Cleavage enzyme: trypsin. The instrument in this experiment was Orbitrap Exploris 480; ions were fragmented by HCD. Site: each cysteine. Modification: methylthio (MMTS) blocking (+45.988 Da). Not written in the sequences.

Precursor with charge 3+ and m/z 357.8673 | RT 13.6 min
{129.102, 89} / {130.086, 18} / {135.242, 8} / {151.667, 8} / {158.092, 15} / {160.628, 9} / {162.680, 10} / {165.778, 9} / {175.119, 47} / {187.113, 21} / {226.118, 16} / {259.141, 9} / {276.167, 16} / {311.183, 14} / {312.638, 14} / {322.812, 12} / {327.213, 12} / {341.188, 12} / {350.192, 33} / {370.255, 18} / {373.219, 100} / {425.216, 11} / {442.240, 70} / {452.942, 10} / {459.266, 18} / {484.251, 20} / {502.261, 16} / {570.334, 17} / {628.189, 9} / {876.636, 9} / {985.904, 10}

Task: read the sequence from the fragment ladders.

The precursor's neutral mass is 1070.580 Da, given m/z 357.8673 and charge 3+.

The y ions, taken from the C-terminus, build up from water plus a proton (19.018):
y1 175.119: +156.101 = R
y2 276.167: +101.048 = T
y3 373.219: +97.052 = P
y4 502.261: +129.042 = E
From the final y ion to the full peptide (MH+): 569.33 = a gap, not read here

b-ion series, N-terminus onward, starting at 1.007 (a proton):
b 327.213: +326.206 = a gap, not read here
b 442.240: +115.027 = D
b 570.334: +128.094 = K

These singly charged ions give only part of the sequence: <gap 326.206>DKEPTR.

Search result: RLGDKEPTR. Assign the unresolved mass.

326.206 Da is RLG, whose residues add up to 326.207.
The whole peptide comes to 1070.583 Da, against 1070.580 measured.

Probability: 99%
Fragment ions: 158.092 is y(1)-NH3, 175.119 is y(1), 187.113 is y(3)²⁺, 259.141 is y(2)-NH3, 276.167 is y(2), 327.213 is b(3), 341.188 is b(6)-H2O²⁺, 350.192 is b(6)²⁺, 373.219 is y(3), 425.216 is b(4)-NH3, 442.240 is b(4), 484.251 is y(4)-H2O, 502.261 is y(4), 570.334 is b(5)